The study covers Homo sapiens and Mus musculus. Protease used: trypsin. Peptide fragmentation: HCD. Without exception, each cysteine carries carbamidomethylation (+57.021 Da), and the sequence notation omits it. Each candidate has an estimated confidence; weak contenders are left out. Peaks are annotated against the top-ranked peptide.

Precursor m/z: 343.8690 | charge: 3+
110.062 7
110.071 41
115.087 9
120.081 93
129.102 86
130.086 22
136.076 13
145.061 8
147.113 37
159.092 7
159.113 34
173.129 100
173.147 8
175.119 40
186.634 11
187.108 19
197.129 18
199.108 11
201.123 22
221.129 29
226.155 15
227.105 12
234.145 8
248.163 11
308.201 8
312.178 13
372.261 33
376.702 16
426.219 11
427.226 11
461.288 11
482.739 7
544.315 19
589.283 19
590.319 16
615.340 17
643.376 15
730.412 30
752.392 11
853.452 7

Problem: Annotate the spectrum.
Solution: 147.113 (y_1 +K) | 372.261 (y_3 +PK) | 186.634 (y_3^2) | 544.315 (y_5 +GD) | 643.376 (y_6 +V) | 730.412 (y_7 +S) | 201.123 (b_2 +SI) | 129.102 (y_1-18) | 130.086 (y_1-17) | 173.129 (a_2)

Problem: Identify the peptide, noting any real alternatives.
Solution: SIVSVGDPKK
P(correct): 99%

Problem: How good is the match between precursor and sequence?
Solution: Error in ppm: -1.4 (calculated m/z 343.8695).

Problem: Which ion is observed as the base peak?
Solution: The ion observed at m/z 173.129 is a_2. It represents the first 2 residues (SI), charge 1+, minus CO.

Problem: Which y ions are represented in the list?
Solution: y1, y3, y5, y6 and y7.